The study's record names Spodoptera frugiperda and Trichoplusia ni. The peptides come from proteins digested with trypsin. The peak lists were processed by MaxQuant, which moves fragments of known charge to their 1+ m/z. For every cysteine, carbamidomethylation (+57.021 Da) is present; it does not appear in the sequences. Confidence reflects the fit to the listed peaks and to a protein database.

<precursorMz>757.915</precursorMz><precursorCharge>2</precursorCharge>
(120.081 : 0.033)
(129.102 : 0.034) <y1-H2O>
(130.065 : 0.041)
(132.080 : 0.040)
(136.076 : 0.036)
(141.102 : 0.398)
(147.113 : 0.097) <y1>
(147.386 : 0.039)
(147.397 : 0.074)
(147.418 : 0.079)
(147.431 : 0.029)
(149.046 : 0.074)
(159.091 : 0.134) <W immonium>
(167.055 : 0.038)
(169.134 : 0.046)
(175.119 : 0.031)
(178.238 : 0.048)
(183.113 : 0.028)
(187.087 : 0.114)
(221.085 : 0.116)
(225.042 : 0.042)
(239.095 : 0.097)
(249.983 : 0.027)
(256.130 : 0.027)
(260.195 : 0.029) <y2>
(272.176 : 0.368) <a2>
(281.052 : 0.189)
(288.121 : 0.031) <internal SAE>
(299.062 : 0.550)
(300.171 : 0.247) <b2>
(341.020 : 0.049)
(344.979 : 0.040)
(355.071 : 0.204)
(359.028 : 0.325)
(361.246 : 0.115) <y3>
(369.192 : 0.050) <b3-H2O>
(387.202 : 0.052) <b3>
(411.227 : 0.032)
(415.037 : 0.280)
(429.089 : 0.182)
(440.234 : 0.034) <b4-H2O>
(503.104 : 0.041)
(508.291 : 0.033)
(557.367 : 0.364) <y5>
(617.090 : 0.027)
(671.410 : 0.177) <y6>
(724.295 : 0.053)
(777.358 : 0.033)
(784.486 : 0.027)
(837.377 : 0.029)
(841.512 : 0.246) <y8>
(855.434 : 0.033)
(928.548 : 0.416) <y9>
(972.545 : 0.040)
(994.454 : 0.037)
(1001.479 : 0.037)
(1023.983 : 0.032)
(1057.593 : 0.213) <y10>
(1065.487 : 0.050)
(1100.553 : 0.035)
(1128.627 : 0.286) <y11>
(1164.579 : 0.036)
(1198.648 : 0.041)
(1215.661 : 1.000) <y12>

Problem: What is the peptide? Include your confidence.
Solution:
1. IWSAESGINPVTLK 99%

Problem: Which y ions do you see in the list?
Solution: y1, y2, y3, y5, y6, y8, y9, y10, y11 and y12.